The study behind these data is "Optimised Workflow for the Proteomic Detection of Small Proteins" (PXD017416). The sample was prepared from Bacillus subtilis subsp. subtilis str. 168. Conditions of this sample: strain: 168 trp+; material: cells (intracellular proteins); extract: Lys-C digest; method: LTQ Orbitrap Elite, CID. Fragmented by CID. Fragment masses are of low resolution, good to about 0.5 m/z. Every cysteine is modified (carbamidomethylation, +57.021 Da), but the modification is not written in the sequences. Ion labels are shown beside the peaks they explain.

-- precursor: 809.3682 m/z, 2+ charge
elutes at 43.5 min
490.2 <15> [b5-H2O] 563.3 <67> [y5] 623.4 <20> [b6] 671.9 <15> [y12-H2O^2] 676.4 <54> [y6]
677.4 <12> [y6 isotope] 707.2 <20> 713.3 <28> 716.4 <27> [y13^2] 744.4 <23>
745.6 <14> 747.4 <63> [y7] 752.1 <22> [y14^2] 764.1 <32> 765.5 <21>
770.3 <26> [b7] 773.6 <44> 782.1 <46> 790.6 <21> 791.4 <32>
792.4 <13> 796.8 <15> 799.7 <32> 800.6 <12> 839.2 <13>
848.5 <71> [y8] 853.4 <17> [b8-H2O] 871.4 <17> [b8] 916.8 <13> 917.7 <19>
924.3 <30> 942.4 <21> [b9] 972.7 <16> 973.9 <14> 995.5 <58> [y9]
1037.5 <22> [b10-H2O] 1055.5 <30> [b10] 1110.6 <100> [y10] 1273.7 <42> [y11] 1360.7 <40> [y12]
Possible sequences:
#1 DAASYDFTAIDDSVK (99%)
Molecular formula: C70H104N16O28
Calculated monoisotopic mass: 1616.7206 Da
Precursor error: +0.8 ppm
Share of listed intensity explained: 62%
Cleavages seen: 10 of 14
From protein: Fructosamine deglycase FrlB (frlB, O32157)
Residues: 276-290
Organism: Bacillus subtilis
Peptide ends: one end was not made by the enzyme
Order taken from the database: D11-K15